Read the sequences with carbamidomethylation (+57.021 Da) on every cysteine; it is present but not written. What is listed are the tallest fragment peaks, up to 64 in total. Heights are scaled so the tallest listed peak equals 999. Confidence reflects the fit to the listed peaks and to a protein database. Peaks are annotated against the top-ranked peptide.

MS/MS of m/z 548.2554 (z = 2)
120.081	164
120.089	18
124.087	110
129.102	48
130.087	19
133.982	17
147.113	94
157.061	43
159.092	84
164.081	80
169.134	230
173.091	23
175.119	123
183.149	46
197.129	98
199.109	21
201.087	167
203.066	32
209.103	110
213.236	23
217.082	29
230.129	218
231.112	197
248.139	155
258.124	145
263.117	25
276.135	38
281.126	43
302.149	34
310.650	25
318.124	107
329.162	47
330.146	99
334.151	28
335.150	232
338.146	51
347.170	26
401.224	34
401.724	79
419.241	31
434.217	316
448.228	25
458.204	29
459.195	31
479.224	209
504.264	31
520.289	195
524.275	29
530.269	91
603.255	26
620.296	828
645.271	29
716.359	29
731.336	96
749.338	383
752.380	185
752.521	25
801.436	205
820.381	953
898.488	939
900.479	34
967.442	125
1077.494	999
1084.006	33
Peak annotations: y1 at 175.119, y2 at 335.150, y3 at 434.217, y4 at 620.296, y4^2 at 310.650, y5 at 749.338, y6 at 820.381, y7 at 967.442, b2 at 276.135, b3 at 347.170, y2-NH3 at 318.124, b2-H2O at 258.124, b3-H2O at 329.162, b3-NH3 at 330.146, b4-H2O at 458.204, b5-NH3 at 645.271, a2 at 248.139, AE-CO internal at 173.091, AE internal at 201.087, immonium F at 120.081, immonium W at 159.092
Best hit: QFAEWVCR
Est. probability: 99%
Modifications: only the fixed ones
Molecular formula: C49H70N14O13S
Calculated mass: 1094.4967 Da
Error: -0.5 ppm
Backbone bonds with an ion: 7 of 7
Measured neutral mass: 1094.496 Da

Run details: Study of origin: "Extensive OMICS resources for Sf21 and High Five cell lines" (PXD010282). Organisms in this study: Spodoptera frugiperda and Trichoplusia ni. Experimental condition: strain: High Five; material: cells; extract: tryptic peptides, high pH reversed-phase prefractionated; method: MaxQuant Andromeda peak list, HCD FTMS. Digestion of the proteins employed trypsin. The peak lists were processed by MaxQuant, which moves fragments of known charge to their 1+ m/z.